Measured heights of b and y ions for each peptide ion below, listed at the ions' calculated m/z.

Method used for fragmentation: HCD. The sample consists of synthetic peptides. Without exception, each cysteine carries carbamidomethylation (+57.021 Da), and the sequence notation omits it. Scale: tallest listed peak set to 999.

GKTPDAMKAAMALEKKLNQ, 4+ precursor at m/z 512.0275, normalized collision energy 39
147.076	569	y1
186.124	999	b2
261.119	200	y2
287.171	280	b3
315.700	30	y5(2+)
374.203	30	y3
384.224	30	b4
415.215	30	b8(2+)
436.764	70	y7(2+)
450.734	40	b9(2+)
472.282	90	y8(2+)
486.253	80	b10(2+)
499.251	80	b5
502.298	250	y4
537.802	80	y9(2+)
570.288	60	b6
573.321	100	y10(2+)
586.980	90	y16(3+)
608.840	170	y11(2+)
620.662	40	y17(3+)
630.393	320	y5
672.887	110	y12(2+)
701.329	50	b7
738.407	50	y13(2+)
759.436	250	y6
773.926	50	y14(2+)
829.424	30	b8
831.439	70	y15(2+)
872.520	120	y7
879.966	30	y16(2+)
943.557	150	y8
971.498	40	b10
1074.598	50	y9
1145.635	50	y10
1216.672	30	y11

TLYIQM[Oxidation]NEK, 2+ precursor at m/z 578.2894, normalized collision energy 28
147.113	30	y1
215.139	619	b2
276.155	10	y2
378.202	230	b3
389.692	30	y6(2+)
390.198	70	y3
471.223	210	y7(2+)
491.286	20	b4
527.766	30	y8(2+)
537.234	150	y4
665.292	519	y5
778.376	529	y6
941.440	999	y7
1054.524	20	y8

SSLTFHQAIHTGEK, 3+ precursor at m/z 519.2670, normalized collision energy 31
147.113	258	y1
175.071	306	b2
276.155	97	y2
333.177	113	y3
434.225	258	y4
442.235	32	y8(2+)
510.765	838	y9(2+)
571.283	274	y5
584.299	902	y10(2+)
634.823	999	y11(2+)
684.367	145	y6
691.365	870	y12(2+)
705.344	145	b13(2+)
734.881	274	y13(2+)
755.405	290	y7
872.426	48	b8
883.463	306	y8
1020.522	129	y9

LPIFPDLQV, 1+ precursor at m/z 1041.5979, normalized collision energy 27
211.144	60	b2
246.145	60	y2
324.228	60	b3
471.297	140	b4
571.309	999	y5
683.376	170	b6
718.377	430	y6
796.460	270	b7
924.519	240	b8
928.514	80	y8

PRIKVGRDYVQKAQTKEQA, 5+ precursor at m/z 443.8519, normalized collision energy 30
218.114	139	y2
248.174	611	b4(2+)
254.161	999	b2
297.708	416	b5(2+)
308.191	361	b8(3+)
367.245	166	b3
395.568	166	b10(3+)
438.254	416	b11(3+)
461.783	389	b8(2+)
495.340	500	b4
504.632	222	b13(3+)
516.278	139	y9(2+)
541.281	500	y14(3+)
543.314	472	b9(2+)
547.318	361	b14(3+)
574.304	444	y15(3+)
576.299	361	y5
581.000	527	b15(3+)
592.849	805	b10(2+)
623.699	166	b16(3+)
656.878	805	b11(2+)
704.357	139	y6
720.925	166	b12(2+)
775.394	194	y7

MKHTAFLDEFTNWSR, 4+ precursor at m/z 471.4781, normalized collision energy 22
175.119	51	y1
224.619	51	y3(2+)
260.143	13	b2
262.151	282	y2
281.640	64	y4(2+)
285.147	64	b5(2+)
332.164	90	y5(2+)
358.681	38	b6(2+)
405.698	26	y6(2+)
415.223	64	b7(2+)
441.213	102	b11(3+)
448.230	615	y3
472.737	282	b8(2+)
498.249	13	b4
537.258	999	b9(2+)
562.273	794	y4
569.286	38	b5
610.792	525	b10(2+)
661.316	166	b11(2+)
663.321	320	y5
716.355	26	b6
718.337	102	b12(2+)
810.389	13	y6
829.439	38	b7
944.466	26	b8
1073.508	51	b9

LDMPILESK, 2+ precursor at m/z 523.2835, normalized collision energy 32
147.113	140	y1
229.118	460	b2
234.145	140	y2
343.708	170	y6(2+)
360.159	20	b3
363.187	100	y3
409.228	90	y7(2+)
457.212	30	b4
476.271	220	y4
589.356	100	y5
686.408	999	y6
817.449	340	y7
899.454	20	b8
932.476	250	y8

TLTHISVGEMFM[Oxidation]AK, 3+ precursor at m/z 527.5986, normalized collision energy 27
147.113	110	y1
215.139	240	b2
218.150	120	y2
283.668	20	b5(2+)
322.151	190	y5(2+)
327.184	140	b6(2+)
365.185	180	y3
405.229	30	b8(2+)
415.183	80	y7(2+)
453.246	130	b4
464.717	20	y8(2+)
469.751	110	b9(2+)
512.254	999	y4
566.330	210	b5
633.305	50	y11(2+)
643.294	929	y5
653.362	509	b6
683.828	549	y12(2+)
740.370	120	y13(2+)
752.430	170	b7
772.337	230	y6
809.452	290	b8
829.358	779	y7
928.427	80	y8
938.494	420	b9
1015.459	180	y9
1069.535	30	b10
1128.543	120	y10

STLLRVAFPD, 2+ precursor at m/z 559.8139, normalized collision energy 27
134.045	10	y1
189.087	40	b2
231.098	999	y2
302.171	10	b3
371.235	20	b7(2+)
378.166	140	y3
444.769	10	b8(2+)
493.295	20	b9(2+)
571.356	20	b5
670.425	20	b6
704.373	40	y6
741.462	220	b7
817.457	70	y7
888.530	769	b8
930.541	80	y8

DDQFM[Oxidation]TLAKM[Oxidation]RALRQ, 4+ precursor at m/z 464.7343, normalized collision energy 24
147.076	43	y1
231.061	239	b2
330.527	22	y8(3+)
359.120	65	b3
401.905	87	y10(3+)
450.916	304	y11(3+)
459.769	22	y7(2+)
495.287	109	y8(2+)
499.939	999	y12(3+)
542.625	521	y13(3+)
551.829	43	y9(2+)
580.968	130	y14(3+)
602.353	87	y10(2+)
675.871	43	y11(2+)

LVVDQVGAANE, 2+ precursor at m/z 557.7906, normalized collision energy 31
148.060	889	y1
213.160	939	b2
262.103	999	y2
312.228	180	b3
333.140	280	y3
404.178	50	y4
427.255	150	b4
461.199	230	y5
555.314	500	b5
560.267	160	y6
654.382	290	b6
688.326	20	y7
711.404	280	b7
782.441	320	b8
803.353	10	y8
853.478	160	b9
902.421	20	y9
967.521	30	b10

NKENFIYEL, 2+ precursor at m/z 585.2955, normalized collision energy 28
132.102	402	y1
261.145	174	y2
424.208	206	y3
633.299	597	b5
746.383	999	b6
909.446	630	b7
1038.489	358	b8